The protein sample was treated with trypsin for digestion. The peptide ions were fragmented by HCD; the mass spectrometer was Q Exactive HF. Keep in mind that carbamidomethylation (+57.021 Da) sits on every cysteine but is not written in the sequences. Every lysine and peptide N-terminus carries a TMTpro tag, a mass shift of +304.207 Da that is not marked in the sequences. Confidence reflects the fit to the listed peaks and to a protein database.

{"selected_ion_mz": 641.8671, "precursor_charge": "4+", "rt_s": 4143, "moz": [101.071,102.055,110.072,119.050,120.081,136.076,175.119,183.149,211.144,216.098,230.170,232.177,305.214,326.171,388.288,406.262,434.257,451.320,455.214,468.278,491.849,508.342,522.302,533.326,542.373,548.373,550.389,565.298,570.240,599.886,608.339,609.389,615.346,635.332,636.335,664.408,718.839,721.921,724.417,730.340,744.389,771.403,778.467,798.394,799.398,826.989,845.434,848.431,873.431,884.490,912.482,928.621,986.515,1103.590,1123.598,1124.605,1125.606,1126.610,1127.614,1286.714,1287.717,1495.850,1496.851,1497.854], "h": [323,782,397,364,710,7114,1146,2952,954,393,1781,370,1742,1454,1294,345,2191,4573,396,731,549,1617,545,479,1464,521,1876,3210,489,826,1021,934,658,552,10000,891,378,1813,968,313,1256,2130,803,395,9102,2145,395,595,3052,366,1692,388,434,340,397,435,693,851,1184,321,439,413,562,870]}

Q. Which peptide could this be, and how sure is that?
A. EMAYIPLDEDTKVK
Probability correct: 99%

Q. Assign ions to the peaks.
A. y1 451.320, y2 550.389, y3^2+ 491.849, y4^2+ 542.373, y5^2+ 599.886, y6^2+ 664.408, y7^2+ 721.921, y8^2+ 778.467, y9^2+ 826.989, b1 434.257, b2 565.298, b3 636.335, b4 799.398, b5 912.482, a1 406.262, a3 608.339, a4 771.403, a5 884.490, int IP-CO 183.149, int IP 211.144, int PLD 326.171, int PLDE 455.214, int PLDED 570.240, Imm-E 102.055, Imm-Y 136.076, whole tag 305.214

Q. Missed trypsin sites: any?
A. Cleavage was missed after K12, for a total of 1.

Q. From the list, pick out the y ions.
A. y1, y2, y3, y4, y5, y6, y7, y8 and y9.

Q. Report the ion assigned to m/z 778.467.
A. m/z 778.467 corresponds to y8^2+, i.e. the last 8 residues (LDEDTKVK), charge 2+.

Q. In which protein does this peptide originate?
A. ADP,ATP carrier protein 1, chloroplastic (AATP1, Q39002), residues 501 to 514; number of other genes with the same peptide: 6.